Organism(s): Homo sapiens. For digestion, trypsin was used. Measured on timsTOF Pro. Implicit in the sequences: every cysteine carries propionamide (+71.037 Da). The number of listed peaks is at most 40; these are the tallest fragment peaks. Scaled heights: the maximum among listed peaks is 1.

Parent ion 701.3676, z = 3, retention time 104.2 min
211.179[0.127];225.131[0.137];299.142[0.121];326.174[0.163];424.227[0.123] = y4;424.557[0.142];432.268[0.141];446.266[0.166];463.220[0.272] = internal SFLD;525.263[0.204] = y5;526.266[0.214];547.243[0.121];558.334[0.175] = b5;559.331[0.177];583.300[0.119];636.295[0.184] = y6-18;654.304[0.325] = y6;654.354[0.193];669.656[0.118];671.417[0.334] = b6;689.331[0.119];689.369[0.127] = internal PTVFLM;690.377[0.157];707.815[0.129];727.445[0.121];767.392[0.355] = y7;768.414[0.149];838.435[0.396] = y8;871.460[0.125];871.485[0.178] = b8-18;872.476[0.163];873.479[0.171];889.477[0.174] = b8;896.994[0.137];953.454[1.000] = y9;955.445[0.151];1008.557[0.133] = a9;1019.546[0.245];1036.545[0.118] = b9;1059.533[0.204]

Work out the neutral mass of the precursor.
Result 2101.081 Da; calc: (m/z − 1.00728) × 3.

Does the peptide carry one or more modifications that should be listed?
Negative.

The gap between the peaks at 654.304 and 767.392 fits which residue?
Delta = 113.088; match: leucine or isoleucine (L/I) (residue mass 113.084).

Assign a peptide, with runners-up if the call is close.
IPTVFLMSFLDALETGYGK [0.99]